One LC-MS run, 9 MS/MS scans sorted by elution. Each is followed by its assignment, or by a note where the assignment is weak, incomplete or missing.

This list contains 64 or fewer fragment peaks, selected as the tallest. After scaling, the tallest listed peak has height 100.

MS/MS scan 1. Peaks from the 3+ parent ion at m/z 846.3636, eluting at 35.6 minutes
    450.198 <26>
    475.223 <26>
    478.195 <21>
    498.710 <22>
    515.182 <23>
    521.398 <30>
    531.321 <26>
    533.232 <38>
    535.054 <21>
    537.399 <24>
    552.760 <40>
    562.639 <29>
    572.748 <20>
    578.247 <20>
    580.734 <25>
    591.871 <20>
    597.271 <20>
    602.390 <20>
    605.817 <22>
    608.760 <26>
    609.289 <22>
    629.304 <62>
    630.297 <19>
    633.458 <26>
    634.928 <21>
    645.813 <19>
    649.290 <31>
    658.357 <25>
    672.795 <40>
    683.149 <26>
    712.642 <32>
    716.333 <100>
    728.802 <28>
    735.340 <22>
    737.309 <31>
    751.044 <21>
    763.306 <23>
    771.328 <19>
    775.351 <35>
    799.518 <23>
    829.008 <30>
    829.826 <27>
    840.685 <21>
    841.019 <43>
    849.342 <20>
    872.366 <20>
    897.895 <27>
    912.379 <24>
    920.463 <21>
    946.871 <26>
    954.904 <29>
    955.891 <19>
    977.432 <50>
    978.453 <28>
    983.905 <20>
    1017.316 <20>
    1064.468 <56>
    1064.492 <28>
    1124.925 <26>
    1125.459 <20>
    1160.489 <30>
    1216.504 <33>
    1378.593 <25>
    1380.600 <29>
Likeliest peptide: unassigned

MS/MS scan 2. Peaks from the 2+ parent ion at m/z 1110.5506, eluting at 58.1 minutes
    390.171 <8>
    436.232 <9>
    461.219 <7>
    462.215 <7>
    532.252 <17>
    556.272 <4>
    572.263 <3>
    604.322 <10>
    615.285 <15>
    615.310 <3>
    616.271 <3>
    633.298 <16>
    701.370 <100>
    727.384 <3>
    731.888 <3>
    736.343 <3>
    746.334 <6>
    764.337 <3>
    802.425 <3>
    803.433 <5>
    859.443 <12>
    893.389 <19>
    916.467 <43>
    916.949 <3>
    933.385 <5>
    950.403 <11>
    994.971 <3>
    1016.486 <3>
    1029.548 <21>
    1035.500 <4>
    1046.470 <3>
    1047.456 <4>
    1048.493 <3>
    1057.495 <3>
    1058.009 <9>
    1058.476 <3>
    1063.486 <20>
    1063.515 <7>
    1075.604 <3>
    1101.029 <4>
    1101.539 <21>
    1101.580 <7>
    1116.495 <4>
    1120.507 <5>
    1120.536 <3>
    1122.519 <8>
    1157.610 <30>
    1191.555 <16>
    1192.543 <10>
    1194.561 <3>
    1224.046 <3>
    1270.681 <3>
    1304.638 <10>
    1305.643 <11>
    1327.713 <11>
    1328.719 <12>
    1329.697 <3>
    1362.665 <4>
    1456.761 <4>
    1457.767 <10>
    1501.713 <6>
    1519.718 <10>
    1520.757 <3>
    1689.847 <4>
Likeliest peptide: [Carbamidomethyl]-FGQAATMEGIGAIGGTPPAFNR (75%)
Identified fragments: y3 +FNR at 436.232 | y5 +PA at 604.322 | y6 +P at 701.370 | y7 +T at 802.425 | y8 +G at 859.443 | y9 +G at 916.467 | y10 +I at 1029.548 | y12 +GA at 1157.610 | y13 +I at 1270.681 | y14 +G at 1327.713 | y15 +E at 1456.761 | b3 +[Carbamidomethyl]-FGQ at 390.171 | b4 +A at 461.219 | b5 +A at 532.252 | b6 +T at 633.298 | b7 +M at 764.337 | b8 +E at 893.389 | b9 +G at 950.403 | b10 +I at 1063.486 | b11 +G at 1120.507 | b12 +A at 1191.555 | b13 +I at 1304.638 | b16 +GGT at 1519.718 | b6-18 at 615.285 | b6-17 at 616.271 | b7-18 at 746.334 | b9-17 at 933.385 | b10-17 at 1046.470 | b16-18 at 1501.713 | a7 at 736.343 | a10 at 1035.500 | precursor-18^2+ at 1101.539 | b13 isotope at 1305.643 | y14 isotope at 1328.719

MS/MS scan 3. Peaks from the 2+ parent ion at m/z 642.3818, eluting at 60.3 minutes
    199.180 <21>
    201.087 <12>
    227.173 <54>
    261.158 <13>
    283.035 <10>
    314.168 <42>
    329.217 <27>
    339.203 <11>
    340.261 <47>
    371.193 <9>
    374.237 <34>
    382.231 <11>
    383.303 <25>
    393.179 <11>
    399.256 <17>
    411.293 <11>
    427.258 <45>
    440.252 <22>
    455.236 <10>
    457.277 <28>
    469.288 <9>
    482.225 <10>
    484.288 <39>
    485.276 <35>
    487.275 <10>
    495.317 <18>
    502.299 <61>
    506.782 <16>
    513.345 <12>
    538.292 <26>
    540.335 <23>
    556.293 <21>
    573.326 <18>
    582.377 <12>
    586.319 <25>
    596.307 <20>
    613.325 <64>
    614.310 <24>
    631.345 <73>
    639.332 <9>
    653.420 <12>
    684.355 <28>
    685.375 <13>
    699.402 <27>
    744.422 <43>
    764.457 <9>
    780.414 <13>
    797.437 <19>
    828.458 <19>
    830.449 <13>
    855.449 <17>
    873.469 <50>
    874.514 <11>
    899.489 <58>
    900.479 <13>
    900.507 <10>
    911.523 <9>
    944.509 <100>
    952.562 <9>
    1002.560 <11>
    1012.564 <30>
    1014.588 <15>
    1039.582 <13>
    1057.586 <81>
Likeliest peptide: IALLEE[Carbamidomethyl]ARRR (35%)
Identified fragments: y5 at 744.422 | y6 +E at 873.469 | b4 at 411.293 | b5 +E at 540.335 | b7 +E[Carbamidomethyl]A at 797.437 | y6-18 at 855.449 | a4 at 383.303

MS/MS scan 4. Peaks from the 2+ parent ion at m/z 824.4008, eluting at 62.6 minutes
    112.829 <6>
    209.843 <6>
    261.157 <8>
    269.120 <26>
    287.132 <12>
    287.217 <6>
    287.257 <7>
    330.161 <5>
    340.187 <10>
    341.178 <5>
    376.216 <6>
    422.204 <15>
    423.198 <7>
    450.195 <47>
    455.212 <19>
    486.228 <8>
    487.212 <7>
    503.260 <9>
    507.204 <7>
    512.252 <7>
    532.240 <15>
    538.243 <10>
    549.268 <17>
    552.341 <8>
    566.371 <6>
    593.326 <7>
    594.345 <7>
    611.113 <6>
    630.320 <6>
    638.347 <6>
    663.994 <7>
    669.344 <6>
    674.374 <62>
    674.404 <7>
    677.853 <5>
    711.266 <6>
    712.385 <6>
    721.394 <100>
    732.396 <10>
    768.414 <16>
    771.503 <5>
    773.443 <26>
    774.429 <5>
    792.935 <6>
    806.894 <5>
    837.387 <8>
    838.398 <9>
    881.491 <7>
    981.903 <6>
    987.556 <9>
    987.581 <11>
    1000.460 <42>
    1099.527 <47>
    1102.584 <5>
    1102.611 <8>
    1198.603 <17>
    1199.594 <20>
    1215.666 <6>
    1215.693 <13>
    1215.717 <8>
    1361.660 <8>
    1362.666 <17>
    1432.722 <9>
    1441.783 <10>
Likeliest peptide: [Carbamidomethyl]-GTAYVVYEDIFDAK (60%)
Identified fragments: y5 at 593.326 | y7 +ED at 837.387 | y8 +Y at 1000.460 | y9 +V at 1099.527 | y10 +V at 1198.603 | y11 +Y at 1361.660 | y12 +A at 1432.722 | b3 +[Carbamidomethyl]-GTA at 287.132 | b4 +Y at 450.195 | b5 +V at 549.268 | b3-18 at 269.120 | b6-18 at 630.320 | a4 at 422.204 | VYED internal at 507.204

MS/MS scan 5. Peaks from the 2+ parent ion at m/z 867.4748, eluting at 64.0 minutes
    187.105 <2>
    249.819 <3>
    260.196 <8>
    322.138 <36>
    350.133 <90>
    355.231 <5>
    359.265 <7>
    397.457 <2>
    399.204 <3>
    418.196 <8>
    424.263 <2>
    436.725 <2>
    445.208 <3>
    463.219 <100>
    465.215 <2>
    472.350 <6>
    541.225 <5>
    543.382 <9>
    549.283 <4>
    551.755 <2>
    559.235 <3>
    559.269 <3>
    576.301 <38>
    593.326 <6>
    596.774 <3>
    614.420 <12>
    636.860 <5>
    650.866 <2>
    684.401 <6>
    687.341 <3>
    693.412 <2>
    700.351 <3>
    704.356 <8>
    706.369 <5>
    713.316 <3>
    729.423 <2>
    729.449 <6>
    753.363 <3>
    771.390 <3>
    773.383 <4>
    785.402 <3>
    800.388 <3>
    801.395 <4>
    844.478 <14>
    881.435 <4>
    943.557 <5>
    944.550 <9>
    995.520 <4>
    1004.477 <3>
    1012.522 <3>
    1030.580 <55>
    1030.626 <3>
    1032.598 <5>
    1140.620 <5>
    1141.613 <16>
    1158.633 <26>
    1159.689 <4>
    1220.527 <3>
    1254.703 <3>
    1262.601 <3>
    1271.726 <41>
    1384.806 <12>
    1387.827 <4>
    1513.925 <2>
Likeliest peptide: [Carbamidomethyl]-YEILQSVDDAAIVIK (70%)
Identified fragments: y2 +IK at 260.196 | y3 +V at 359.265 | y4 +I at 472.350 | y5 +A at 543.382 | y6 +A at 614.420 | y7 +D at 729.449 | y8 +D at 844.478 | y9 +V at 943.557 | y10 +S at 1030.580 | y11 +Q at 1158.633 | y12 +L at 1271.726 | y13 +I at 1384.806 | b2 +[Carbamidomethyl]-YE at 350.133 | b3 +I at 463.219 | b4 +L at 576.301 | b5 +Q at 704.356 | b11 at 1262.601 | y11-18 at 1140.620 | y11-17 at 1141.613 | y12-17 at 1254.703 | y13-17^2+ at 684.401 | b3-18 at 445.208 | b5-17 at 687.341 | b6-18 at 773.383 | a2 at 322.138 | ILQ internal at 355.231

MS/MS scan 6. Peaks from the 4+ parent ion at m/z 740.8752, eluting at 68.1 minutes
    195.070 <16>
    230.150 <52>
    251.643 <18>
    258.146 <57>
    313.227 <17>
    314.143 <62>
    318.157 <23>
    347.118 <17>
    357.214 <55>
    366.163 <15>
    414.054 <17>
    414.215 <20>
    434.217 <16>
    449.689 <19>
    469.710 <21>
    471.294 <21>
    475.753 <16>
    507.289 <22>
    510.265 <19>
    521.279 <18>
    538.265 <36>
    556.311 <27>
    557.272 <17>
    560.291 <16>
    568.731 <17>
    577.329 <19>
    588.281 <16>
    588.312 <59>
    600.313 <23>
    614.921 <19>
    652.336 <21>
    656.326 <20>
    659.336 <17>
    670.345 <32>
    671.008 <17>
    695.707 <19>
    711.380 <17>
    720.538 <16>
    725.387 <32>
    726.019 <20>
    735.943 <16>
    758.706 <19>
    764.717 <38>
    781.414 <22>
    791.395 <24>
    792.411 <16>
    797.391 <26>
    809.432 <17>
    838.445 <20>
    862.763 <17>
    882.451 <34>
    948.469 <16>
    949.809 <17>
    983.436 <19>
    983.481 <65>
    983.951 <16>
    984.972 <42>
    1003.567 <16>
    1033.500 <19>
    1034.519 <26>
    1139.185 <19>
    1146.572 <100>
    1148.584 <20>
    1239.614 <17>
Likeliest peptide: [Carbamidomethyl]-SLVQANPEVAMDSIIHMTQHISPTQR (40%)
Identified fragments: y5 at 588.312 | y7 +HI at 838.445 | y13^2+ at 781.414 | y13^3+ at 521.279 | y15^2+ +DS at 882.451 | y17^2+ +AM at 983.481 | b2 +[Carbamidomethyl]-SL at 258.146 | b3 +V at 357.214 | b5 +QA at 556.311 | b6 +N at 670.345 | y11-18^2+ at 659.336 | b6-18 at 652.336 | a2 at 230.150 | QAN internal at 314.143

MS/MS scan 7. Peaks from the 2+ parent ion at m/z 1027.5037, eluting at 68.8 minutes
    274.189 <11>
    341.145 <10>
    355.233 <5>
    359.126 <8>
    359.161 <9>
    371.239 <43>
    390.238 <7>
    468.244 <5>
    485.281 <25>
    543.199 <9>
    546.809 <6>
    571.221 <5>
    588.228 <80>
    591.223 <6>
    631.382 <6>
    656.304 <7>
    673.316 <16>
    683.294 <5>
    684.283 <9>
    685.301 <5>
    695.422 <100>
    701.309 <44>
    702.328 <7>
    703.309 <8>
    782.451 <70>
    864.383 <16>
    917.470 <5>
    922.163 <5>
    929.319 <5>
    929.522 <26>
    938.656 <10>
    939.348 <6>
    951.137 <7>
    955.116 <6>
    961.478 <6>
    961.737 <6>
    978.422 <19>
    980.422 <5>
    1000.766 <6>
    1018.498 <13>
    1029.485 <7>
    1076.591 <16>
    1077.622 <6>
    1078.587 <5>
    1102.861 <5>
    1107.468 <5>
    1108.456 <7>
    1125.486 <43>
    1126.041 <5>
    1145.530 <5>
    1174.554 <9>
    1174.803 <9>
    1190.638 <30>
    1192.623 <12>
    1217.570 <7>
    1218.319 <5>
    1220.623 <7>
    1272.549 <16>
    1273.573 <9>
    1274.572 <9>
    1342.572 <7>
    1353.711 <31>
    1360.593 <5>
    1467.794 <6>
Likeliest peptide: [Carbamidomethyl]-ATENDIYNFFSPLNPVR (70%)
Identified fragments: y2 +VR at 274.189 | y3 +P at 371.239 | y4 +N at 485.281 | y6 +PL at 695.422 | y7 +S at 782.451 | y8 +F at 929.522 | y9 +F at 1076.591 | y10 +N at 1190.638 | y11 +Y at 1353.711 | b3 +[Carbamidomethyl]-ATE at 359.161 | b5 +ND at 588.228 | b6 +I at 701.309 | b7 +Y at 864.383 | b8 +N at 978.422 | b9 +F at 1125.486 | b10 +F at 1272.549 | b3-18 at 341.145 | b6-18 at 683.294 | b6-17 at 684.283 | b9-18 at 1107.468 | b9-17 at 1108.456 | b11-17 at 1342.572 | a6 at 673.316 | precursor-18^2+ at 1018.498

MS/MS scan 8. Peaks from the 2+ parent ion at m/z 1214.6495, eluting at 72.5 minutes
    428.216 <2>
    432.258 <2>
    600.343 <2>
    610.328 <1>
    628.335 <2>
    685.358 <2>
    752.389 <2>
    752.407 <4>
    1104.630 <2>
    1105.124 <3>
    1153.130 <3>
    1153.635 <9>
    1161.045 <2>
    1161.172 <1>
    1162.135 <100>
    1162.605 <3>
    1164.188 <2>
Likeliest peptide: no peptide assigned

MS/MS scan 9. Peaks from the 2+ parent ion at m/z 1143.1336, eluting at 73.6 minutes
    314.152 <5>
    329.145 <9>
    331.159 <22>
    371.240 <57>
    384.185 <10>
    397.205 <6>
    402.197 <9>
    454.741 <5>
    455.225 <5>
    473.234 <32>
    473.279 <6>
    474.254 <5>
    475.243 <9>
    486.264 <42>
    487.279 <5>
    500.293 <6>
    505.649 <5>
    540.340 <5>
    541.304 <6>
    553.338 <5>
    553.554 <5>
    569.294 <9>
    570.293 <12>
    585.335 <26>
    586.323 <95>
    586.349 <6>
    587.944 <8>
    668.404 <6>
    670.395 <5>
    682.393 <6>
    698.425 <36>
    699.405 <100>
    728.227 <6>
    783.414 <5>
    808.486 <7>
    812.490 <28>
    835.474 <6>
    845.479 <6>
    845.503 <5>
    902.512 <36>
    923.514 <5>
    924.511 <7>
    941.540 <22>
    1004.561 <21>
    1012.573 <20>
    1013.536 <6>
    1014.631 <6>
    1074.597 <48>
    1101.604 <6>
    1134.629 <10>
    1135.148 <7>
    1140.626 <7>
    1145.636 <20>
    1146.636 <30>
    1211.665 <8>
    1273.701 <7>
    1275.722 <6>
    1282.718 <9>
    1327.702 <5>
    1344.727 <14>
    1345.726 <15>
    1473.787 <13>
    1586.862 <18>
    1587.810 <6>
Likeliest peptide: [Carbamidomethyl]-ATTAALLLEAQAATGFLVDPVR (70%)
Identified fragments: y3 +PVR at 371.240 | y4 +D at 486.264 | y5 +V at 585.335 | y6 +L at 698.425 | y7 +F at 845.479 | y8 +G at 902.512 | y10 +AT at 1074.597 | y11 +A at 1145.636 | y12 +Q at 1273.701 | y13 +A at 1344.727 | y14 +E at 1473.787 | y15 +L at 1586.862 | b3 +[Carbamidomethyl]-ATT at 331.159 | b4 +A at 402.197 | b5 +A at 473.234 | b6 +L at 586.323 | b7 +L at 699.405 | b8 +L at 812.490 | b9 +E at 941.540 | b10 +A at 1012.573 | b11 +Q at 1140.626 | b12 +A at 1211.665 | b13 +A at 1282.718 | y13-17 at 1327.702 | b4-18 at 384.185 | b5-18 at 455.225 | b9-18 at 923.514 | precursor-17^2+ at 1134.629 | EAQ internal at 329.145 | y13 isotope at 1345.726

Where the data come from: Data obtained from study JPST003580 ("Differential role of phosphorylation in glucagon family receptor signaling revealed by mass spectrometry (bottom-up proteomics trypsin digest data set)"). Material from Homo sapiens was analysed. Experimental condition: strain: FreeStyle 293-F; material: cells; treatment: biotinylated GCGR antagonist; dose: 1 µM; time: 10 min. Digestion enzyme: trypsin.